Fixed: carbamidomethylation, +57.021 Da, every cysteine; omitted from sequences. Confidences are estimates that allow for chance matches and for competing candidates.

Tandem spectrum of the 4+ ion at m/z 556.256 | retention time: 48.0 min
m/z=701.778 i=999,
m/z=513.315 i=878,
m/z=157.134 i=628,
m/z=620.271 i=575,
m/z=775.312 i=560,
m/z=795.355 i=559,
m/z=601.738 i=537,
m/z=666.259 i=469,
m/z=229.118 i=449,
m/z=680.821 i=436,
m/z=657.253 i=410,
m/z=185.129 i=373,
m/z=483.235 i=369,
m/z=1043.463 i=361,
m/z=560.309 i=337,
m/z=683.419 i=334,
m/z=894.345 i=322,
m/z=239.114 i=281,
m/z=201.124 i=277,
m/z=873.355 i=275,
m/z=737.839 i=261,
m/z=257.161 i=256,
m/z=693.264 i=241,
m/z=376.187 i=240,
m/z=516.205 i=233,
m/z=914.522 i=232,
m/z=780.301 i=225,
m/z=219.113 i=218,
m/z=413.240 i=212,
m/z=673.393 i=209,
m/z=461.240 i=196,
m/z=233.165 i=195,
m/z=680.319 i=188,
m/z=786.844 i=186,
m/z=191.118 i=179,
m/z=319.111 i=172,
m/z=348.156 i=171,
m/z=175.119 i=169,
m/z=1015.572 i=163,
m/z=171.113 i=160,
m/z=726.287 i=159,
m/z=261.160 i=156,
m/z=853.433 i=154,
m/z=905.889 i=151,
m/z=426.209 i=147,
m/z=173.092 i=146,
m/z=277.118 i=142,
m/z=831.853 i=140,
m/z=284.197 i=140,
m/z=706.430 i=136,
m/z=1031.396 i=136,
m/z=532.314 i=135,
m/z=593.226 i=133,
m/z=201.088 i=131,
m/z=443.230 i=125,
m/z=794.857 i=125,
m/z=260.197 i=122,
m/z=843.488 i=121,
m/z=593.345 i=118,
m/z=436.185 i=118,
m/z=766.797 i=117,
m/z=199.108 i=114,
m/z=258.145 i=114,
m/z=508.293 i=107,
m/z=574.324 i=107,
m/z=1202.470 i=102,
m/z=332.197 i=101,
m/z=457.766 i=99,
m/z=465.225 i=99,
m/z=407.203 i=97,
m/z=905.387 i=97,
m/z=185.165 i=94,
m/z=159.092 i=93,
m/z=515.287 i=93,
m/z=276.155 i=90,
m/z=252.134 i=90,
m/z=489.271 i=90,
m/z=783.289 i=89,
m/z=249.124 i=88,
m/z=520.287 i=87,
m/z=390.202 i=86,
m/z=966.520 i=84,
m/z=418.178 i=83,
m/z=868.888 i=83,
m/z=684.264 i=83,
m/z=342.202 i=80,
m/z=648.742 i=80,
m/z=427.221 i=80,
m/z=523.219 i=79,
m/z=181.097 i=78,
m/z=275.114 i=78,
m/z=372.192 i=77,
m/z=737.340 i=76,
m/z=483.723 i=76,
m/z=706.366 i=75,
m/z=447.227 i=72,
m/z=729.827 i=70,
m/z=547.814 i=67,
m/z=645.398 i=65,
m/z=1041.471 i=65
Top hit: ALVEFLFAEGNHNCPSCEK (confidence 0.99)
Calculated monoisotopic mass: 2220.9932 Da
Bonds covered: 15 of 18
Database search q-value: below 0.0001
Taxon: Cupriavidus necator
Neutral mass: 2220.995 Da
Order not fixed by the main ion series: A1-L2, G10-N11, E18-K19
Assigned peaks: 701.78 y(12)^2 | 157.13 a(2) | 620.27 y(5) | 775.31 y(13)^2 | 601.74 y(10)^2 | 666.26 y(11)^2 | 657.25 y(11)-H2O^2 | 185.13 b(2) | 560.31 b(5) | 894.35 y(7) | 693.26 y(12)-NH3^2 | 376.19 internal VEF | 516.21 y(8)^2 | 780.30 y(6) | 413.24 b(4) | 673.39 b(6) | 461.24 internal LFAE | 348.16 internal FAE | 905.89 y(15)^2 iso1 | 831.85 y(14)^2 | 284.20 b(3) | 1031.40 y(8) | 532.31 a(5) | 593.23 y(10)-NH3^2 | 436.19 y(3) | 766.80 y(13)-NH3^2 | 258.15 y(2)-H2O | 1202.47 y(10) | 332.20 internal LFA | 905.39 y(15)^2 | 276.16 y(2) | 489.27 internal LVEF | 390.20 internal EFL | 418.18 y(3)-H2O | 342.20 internal LVE | 523.22 y(4) | 372.19 internal EFL-H2O | 645.40 a(6)

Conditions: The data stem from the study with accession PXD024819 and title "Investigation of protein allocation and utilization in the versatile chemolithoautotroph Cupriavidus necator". Species: Cupriavidus necator H16. Bead-beating lysis in urea/TEAB, DTT reduction, chloroacetamide alkylation, Lys-C and trypsin digestion, SPE cleanup; nanoLC C18 (50 cm) 90 min gradient on Q Exactive HF, data-dependent top-8 acquisition, label-free. Experimental condition: strain: H16 (DSM 428); genome: GCA_000009285.2; material: whole cells; setting: chemostat steady state; medium: minimal medium, ammonium limitation (fructose carbon source); dilution rate: 0.25 per hour. Proteins were proteolysed with trypsin. Fragment spectra were generated by HCD and measured on Q Exactive HF.